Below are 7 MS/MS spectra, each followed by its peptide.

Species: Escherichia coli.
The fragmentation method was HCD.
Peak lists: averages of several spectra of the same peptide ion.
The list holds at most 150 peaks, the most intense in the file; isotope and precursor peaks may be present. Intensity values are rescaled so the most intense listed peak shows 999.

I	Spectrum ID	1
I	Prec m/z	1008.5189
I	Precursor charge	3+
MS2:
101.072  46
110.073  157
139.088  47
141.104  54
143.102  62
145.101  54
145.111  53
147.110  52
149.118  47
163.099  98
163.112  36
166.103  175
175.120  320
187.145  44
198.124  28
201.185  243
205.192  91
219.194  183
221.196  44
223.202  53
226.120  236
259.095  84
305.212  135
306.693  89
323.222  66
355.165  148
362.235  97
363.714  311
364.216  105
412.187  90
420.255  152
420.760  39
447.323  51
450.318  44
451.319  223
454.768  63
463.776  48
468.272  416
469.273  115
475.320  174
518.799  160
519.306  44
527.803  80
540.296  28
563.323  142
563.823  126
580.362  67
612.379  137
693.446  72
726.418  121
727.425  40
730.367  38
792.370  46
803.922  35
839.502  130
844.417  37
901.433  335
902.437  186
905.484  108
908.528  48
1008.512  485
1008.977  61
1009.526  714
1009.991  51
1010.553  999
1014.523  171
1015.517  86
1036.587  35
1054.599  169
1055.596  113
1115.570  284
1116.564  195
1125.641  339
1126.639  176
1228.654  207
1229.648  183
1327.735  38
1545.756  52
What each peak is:
  175.120 y1
  468.272 y4
  730.367 y6
  844.417 y7
  901.433 y8
  1014.523 y9
  1115.570 y10
  1228.654 y11
  1327.735 y12
  362.235 b1
  475.320 b2
  612.379 b3
  306.693 b3^2+
  726.418 b4
  363.714 b4^2+
  839.502 b5
  420.255 b5^2+
  463.776 b6^2+
  1054.599 b7
  527.803 b7^2+
  1125.641 b8
  563.323 b8^2+
  226.120 y4-17^2+
  908.528 b6-18
  454.768 b6-18^2+
  1036.587 b7-18
  518.799 b7-18^2+
  447.323 a2
  1008.512 p^3+
  355.165 PQE internal
  412.187 PQEG internal
  101.072 immonium Q
  110.073 immonium H
  305.212 tag ion
  364.216 b4^2+ isotope
  420.760 b5^2+ isotope
  469.273 y4 isotope
  519.306 b7-18^2+ isotope
  563.823 b8^2+ isotope
  727.425 b4 isotope
  902.437 y8 isotope
  1015.517 y9 isotope
  1055.596 b7 isotope
  1116.564 y10 isotope
  1126.639 b8 isotope
  1229.648 y11 isotope
Best match: (+304.21)-GIHNLSQAPQEGC(+57.02)VLTIGNFDGVHR - secure
Formula: C123[13C]7H207N40[15N]O40S | Explained intensity: 63% | Protein match: Bifunctional riboflavin kinase/FMN adenylyltransferase (ribF, P0AG40) | Protein positions: 6-30 | Order taken from the database: P9-C13, F20-D21, G22-H24

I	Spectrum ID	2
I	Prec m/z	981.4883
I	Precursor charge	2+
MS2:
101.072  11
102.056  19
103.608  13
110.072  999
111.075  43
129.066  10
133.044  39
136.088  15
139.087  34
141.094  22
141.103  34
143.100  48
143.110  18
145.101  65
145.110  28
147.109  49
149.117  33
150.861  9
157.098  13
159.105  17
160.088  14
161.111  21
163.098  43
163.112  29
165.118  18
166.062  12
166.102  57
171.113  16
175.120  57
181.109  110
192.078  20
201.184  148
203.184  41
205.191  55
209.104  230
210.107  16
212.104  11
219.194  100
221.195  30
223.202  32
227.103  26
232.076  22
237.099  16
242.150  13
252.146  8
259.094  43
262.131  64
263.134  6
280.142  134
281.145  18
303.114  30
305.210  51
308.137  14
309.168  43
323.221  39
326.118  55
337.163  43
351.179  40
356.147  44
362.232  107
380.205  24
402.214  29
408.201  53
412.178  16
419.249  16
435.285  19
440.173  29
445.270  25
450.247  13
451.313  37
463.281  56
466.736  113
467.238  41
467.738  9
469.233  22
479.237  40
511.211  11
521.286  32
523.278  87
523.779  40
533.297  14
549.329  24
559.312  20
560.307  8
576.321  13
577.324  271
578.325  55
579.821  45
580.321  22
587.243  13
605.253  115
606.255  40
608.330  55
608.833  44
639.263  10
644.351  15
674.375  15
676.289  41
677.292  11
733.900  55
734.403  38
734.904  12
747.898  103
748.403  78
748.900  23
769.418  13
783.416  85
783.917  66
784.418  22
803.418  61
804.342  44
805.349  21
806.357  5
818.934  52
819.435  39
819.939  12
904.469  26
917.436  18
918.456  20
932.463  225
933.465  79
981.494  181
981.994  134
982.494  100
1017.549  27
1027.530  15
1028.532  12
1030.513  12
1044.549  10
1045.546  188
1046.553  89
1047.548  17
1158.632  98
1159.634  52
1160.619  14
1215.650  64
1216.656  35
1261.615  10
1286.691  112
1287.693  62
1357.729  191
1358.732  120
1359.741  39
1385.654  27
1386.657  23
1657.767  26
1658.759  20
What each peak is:
  326.118 y2
  605.253 y5
  676.289 y6
  804.342 y8
  917.436 y9
  1030.513 y10
  1385.654 y13
  362.232 b1
  463.281 b2
  577.324 b3
  674.375 b4
  803.418 b5
  932.463 b6
  1045.546 b7
  1158.632 b8
  1215.650 b9
  1286.691 b10
  1357.729 b11
  747.898 b12^2+
  783.416 b13^2+
  818.934 b14^2+
  445.270 b2-18
  559.312 b3-18
  560.307 b3-17
  1027.530 b7-18
  435.285 a2
  549.329 a3
  904.469 a6
  1017.549 a7
  981.494 p^2+
  101.072 GA-28 internal
  129.066 GA internal
  171.113 IG internal
  181.109 AH-28 internal
  209.104 AH internal
  212.104 NP internal
  227.103 PE internal
  232.076 AC(+57.02) internal
  242.150 IGA internal
  259.094 EE internal
  280.142 AAH internal
  303.114 AAC(+57.02) internal
  337.163 GAAH internal
  351.179 AAHA internal
  356.147 PEE internal
  440.173 HAAC(+57.02) internal
  469.233 PEEL internal
  102.056 immonium E
  110.072 immonium H
  133.044 immonium C(cam)
  305.210 tag ion
  111.075 immonium H isotope
  210.107 AH internal isotope
  281.145 AAH internal isotope
  578.325 b3 isotope
  606.255 y5 isotope
  677.292 y6 isotope
  748.403 b12^2+ isotope
  748.900 b12^2+ 2nd isotope
  783.917 b13^2+ isotope
  784.418 b13^2+ 2nd isotope
  805.349 y8 isotope
  806.357 y8 2nd isotope
  819.435 b14^2+ isotope
  819.939 b14^2+ 2nd isotope
  933.465 b6 isotope
  981.994 p^2+ isotope
  982.494 p^2+ 2nd isotope
  1028.532 b7-18 isotope
  1046.553 b7 isotope
  1047.548 b7 2nd isotope
  1159.634 b8 isotope
  1160.619 b8 2nd isotope
  1216.656 b9 isotope
  1287.693 b10 isotope
  1358.732 b11 isotope
  1359.741 b11 2nd isotope
  1386.657 y13 isotope
Best match: (+304.21)-GTNPEELIGAAHAAC(+57.02)F - secure
Formula: C78[13C]7H132N23[15N]O27S | Explained intensity: 71% | Protein match: Peroxiredoxin OsmC (osmC, P0C0L2) | Protein positions: 45-60 | Order taken from the database: C15-F16

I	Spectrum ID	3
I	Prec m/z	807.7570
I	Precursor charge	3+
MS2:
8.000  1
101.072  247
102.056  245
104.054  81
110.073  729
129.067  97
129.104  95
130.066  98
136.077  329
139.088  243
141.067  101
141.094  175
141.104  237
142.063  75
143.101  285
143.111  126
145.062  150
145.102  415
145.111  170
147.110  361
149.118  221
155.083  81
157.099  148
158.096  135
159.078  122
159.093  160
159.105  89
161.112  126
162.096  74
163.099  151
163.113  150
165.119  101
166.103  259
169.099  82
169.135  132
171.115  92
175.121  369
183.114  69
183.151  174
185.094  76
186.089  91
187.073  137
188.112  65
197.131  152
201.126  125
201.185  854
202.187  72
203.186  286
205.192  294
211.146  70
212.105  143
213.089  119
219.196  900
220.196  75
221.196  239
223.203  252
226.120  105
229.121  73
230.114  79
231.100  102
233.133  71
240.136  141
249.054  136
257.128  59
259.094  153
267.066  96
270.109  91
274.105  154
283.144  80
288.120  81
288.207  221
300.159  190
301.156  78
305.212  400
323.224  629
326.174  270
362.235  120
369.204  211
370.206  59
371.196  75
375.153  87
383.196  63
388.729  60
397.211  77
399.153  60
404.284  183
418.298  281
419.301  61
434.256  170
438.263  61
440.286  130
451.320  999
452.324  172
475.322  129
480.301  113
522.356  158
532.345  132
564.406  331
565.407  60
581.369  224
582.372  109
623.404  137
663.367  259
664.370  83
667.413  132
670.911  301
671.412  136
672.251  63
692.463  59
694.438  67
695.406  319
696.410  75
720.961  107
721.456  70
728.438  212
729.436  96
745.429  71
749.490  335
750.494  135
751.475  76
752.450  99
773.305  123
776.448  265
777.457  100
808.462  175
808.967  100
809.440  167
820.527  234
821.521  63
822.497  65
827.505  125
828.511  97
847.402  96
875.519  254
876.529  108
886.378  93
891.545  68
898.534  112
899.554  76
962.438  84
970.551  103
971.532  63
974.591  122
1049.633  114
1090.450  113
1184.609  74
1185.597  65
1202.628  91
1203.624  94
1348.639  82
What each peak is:
  175.121 y1
  369.204 y3
  847.402 y7
  962.438 y8
  1348.639 y12
  434.256 b1
  663.367 b4
  776.448 b5
  875.519 b6
  974.591 b7
  158.096 y1-17
  102.056 immonium E
  110.073 immonium H
  136.077 immonium Y
  305.212 tag ion
  370.206 y3 isotope
  664.370 b4 isotope
  777.457 b5 isotope
  876.529 b6 isotope
Best match: (+304.21)-ETGAIVVVTGEVDYVTDGHR - secure
Formula: C98[13C]7H169N28[15N]O36 | Explained intensity: 17% | Order taken from the database: T2-A4, T9-V12, Y14-D17, G18-H19

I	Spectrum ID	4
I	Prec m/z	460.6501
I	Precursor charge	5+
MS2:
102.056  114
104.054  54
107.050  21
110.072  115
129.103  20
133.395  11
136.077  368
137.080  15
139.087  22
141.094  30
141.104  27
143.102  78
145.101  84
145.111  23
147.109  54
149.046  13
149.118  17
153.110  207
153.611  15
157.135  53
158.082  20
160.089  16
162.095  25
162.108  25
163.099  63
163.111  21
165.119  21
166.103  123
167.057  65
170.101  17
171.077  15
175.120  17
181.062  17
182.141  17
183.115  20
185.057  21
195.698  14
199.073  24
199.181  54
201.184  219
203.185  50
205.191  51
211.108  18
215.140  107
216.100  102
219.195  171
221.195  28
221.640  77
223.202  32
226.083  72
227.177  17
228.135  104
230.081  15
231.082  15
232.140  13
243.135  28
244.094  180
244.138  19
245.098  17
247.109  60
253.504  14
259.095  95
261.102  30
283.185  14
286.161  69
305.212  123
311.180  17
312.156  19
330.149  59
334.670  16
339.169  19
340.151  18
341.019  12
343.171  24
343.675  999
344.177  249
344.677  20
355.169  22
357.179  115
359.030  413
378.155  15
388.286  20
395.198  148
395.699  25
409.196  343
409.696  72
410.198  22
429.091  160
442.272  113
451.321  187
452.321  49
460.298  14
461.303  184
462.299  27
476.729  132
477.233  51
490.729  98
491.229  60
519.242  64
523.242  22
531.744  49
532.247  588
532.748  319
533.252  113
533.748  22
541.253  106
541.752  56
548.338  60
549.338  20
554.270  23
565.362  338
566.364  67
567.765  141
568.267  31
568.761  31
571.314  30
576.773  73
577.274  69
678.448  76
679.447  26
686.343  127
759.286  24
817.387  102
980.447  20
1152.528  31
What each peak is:
  451.321 y1
  565.362 y2
  283.185 y2^2+
  678.448 y3
  442.272 b1
  221.640 b1^2+
  571.314 b2
  286.161 b2^2+
  686.343 b3
  343.675 b3^2+
  817.387 b4
  409.196 b4^2+
  980.447 b5
  490.729 b5^2+
  541.253 b6^2+
  1152.528 b7
  576.773 b7^2+
  548.338 y2-17
  334.670 b3-18^2+
  532.247 b6-18^2+
  567.765 b7-18^2+
  199.181 LI-28 internal
  215.140 EL-28 internal
  216.100 NE-28 internal
  226.083 NE-18 internal
  227.177 LI internal
  228.135 IN internal
  243.135 EL internal
  244.094 NE internal
  339.169 INE-18 internal
  357.179 INE internal
  102.056 immonium E
  104.054 immonium M
  110.072 immonium H
  136.077 immonium Y
  305.212 tag ion
  137.080 immonium Y isotope
  245.098 NE internal isotope
  344.177 b3^2+ isotope
  344.677 b3^2+ 2nd isotope
  409.696 b4^2+ isotope
  410.198 b4^2+ 2nd isotope
  452.321 y1 isotope
  491.229 b5^2+ isotope
  532.748 b6-18^2+ isotope
  533.252 b6-18^2+ 2nd isotope
  533.748 b6-18^2+ 3rd isotope
  541.752 b6^2+ isotope
  549.338 y2-17 isotope
  566.364 y2 isotope
  568.267 b7-18^2+ isotope
  568.761 b7-18^2+ 2nd isotope
  577.274 b7^2+ isotope
  679.447 y3 isotope
Best match: (+304.21)-HEDMYTAINELINK(+304.21) - secure
Formula: C87[13C]14H163N25[15N]2O31S | Explained intensity: 64% | Protein match: Ribosome-associated inhibitor A (raiA, P0AD49) | Protein positions: 67-80 | Order taken from the database: I8-L11

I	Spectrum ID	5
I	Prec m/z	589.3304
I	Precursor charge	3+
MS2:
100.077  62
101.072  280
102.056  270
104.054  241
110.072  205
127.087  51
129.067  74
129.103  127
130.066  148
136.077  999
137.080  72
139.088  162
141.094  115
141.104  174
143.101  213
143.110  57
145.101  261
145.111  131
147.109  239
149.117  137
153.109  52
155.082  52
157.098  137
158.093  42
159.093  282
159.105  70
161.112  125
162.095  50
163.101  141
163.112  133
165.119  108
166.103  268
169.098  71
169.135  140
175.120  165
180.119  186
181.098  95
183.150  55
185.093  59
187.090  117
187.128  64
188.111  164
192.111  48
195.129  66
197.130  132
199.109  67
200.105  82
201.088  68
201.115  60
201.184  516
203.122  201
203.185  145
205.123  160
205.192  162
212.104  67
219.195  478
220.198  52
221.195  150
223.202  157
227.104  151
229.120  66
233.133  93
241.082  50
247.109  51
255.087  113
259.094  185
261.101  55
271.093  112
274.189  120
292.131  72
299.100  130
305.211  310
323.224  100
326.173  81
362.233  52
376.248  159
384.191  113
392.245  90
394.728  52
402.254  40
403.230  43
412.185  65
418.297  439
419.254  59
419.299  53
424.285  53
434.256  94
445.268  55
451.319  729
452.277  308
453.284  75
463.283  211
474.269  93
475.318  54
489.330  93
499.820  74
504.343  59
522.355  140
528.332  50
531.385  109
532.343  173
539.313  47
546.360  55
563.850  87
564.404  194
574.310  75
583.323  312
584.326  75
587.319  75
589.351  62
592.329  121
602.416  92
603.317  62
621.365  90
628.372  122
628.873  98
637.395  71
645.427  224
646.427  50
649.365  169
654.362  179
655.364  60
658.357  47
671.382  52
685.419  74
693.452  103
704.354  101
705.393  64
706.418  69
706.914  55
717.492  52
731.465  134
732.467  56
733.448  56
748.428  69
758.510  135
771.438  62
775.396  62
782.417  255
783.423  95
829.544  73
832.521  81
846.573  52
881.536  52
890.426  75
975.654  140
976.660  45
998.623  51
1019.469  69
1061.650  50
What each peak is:
  451.319 y1
  564.404 y2
  693.452 y3
  592.329 y7^2+
  452.277 b1
  583.323 b2
  654.362 b3
  782.417 b4
  274.189 y2-17^2+
  402.254 y4-18^2+
  424.285 a1
  101.072 immonium Q
  102.056 immonium E
  104.054 immonium M
  136.077 immonium Y
  305.211 tag ion
  137.080 immonium Y isotope
  453.284 b1 isotope
  584.326 b2 isotope
  655.364 b3 isotope
  783.423 b4 isotope
Best match: (+304.21)-FMAQYQELK(+304.21) - secure
Formula: C67[13C]14H128N18[15N]2O21S | Explained intensity: 26% | Protein match: Sugar phosphatase YbiV (ybiV, P75792) | Protein positions: 26-34 | Order taken from the database: Y5-Q6

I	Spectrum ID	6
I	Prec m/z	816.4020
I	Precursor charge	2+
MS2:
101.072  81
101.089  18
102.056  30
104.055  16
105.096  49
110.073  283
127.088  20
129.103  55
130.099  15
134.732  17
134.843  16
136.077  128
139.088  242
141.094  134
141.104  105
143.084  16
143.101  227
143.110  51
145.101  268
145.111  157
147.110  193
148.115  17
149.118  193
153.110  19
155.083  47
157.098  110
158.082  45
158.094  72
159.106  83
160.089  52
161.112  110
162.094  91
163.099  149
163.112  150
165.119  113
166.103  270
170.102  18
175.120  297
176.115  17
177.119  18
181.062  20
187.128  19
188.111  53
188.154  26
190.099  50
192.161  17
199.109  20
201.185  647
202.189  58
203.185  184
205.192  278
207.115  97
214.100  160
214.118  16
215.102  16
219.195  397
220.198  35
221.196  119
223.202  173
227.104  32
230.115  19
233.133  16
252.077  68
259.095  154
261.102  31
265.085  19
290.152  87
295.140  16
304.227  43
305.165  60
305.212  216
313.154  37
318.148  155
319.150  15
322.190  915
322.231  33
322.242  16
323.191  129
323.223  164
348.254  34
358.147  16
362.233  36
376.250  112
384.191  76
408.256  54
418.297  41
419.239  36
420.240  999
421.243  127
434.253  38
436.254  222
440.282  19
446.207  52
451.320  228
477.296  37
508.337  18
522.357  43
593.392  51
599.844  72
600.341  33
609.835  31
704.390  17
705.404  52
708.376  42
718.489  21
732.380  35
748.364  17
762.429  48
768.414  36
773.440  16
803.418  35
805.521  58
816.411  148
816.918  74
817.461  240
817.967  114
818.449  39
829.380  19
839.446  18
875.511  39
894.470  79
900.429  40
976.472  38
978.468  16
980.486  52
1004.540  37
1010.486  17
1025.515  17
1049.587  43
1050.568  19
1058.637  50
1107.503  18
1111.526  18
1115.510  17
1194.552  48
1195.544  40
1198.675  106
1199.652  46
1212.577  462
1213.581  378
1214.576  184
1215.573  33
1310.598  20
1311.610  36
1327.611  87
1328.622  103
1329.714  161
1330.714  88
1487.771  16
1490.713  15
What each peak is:
  175.120 y1
  322.190 y2
  829.380 y7
  900.429 y8
  1115.510 y10
  1212.577 y11
  420.240 b1
  732.380 b4
  803.418 b5
  1310.598 b10
  158.094 y1-17
  305.165 y2-17
  1010.486 y9-18
  1194.552 y11-18
  1107.503 b8-17
  704.390 a4
  816.411 p^2+
  230.115 SAA internal
  295.140 PSQ-18 internal
  313.154 PSQ internal
  384.191 PSQA internal
  101.072 immonium Q
  136.077 immonium Y
  305.212 tag ion
  323.191 y2 isotope
  421.243 b1 isotope
  816.918 p^2+ isotope
  1195.544 y11-18 isotope
  1213.581 y11 isotope
  1214.576 y11 2nd isotope
  1215.573 y11 3rd isotope
Best match: (+304.21)-DPSQAYSAADFR - probable
Formula: C64[13C]7H106N19[15N]O24 | Explained intensity: 33% | Protein match: tRNA dimethylallyltransferase (miaA, P16384) | Protein positions: 74-85 | Order taken from the database: S3-Q4, Y6-D10

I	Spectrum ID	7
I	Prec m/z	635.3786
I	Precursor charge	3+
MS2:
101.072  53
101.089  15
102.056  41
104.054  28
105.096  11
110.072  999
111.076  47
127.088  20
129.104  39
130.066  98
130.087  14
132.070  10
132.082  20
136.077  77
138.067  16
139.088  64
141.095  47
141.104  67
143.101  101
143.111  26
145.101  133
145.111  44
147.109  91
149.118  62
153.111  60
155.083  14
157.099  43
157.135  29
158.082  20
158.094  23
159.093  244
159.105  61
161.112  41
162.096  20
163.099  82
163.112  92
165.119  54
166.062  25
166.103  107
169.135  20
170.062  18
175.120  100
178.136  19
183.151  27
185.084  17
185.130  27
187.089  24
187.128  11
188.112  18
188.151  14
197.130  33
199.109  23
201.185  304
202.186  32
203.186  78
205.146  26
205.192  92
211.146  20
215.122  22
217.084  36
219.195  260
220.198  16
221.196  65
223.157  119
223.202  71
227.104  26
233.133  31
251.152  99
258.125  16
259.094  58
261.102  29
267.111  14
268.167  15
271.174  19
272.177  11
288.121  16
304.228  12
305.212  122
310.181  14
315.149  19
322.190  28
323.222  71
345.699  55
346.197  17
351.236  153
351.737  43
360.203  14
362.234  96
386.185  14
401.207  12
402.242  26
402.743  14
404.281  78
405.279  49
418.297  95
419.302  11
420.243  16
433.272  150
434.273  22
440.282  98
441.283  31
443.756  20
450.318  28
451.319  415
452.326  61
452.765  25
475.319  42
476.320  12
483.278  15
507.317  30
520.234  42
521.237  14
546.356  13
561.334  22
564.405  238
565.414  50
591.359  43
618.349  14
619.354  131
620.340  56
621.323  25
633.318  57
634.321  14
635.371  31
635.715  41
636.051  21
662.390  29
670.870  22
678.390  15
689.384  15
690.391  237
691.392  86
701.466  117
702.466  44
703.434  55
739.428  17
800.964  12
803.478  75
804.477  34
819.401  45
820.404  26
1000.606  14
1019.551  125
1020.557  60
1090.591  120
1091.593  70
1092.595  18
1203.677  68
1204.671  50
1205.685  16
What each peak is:
  451.319 y1
  564.405 y2
  701.466 y3
  351.236 y3^2+
  1000.606 y6
  362.234 b1
  433.272 b2
  619.354 b3
  690.391 b4
  803.478 b5
  1019.551 b7
  1090.591 b8
  1203.677 b9
  670.870 b10^2+
  405.279 a2
  591.359 a3
  662.390 a4
  157.135 AL-28 internal
  185.130 AL internal
  217.084 TD internal
  223.157 LH-28 internal
  251.152 LH internal
  258.125 AW internal
  288.121 TDA internal
  322.190 ALH internal
  401.207 ALTD internal
  110.072 immonium H
  159.093 immonium W
  305.212 tag ion
  111.076 immonium H isotope
  351.737 y3^2+ isotope
  434.273 b2 isotope
  452.326 y1 isotope
  565.414 y2 isotope
  691.392 b4 isotope
  702.466 y3 isotope
  804.477 b5 isotope
  1020.557 b7 isotope
  1091.593 b8 isotope
  1092.595 b8 2nd isotope
  1204.671 b9 isotope
  1205.685 b9 2nd isotope
Best match: (+304.21)-GAWALTDALHIK(+304.21) - secure
Formula: C74[13C]14H142N22[15N]2O22 | Explained intensity: 49% | Protein match: Lactaldehyde reductase (fucO, P0A9S1) | Protein positions: 208-219 | Order taken from the database: none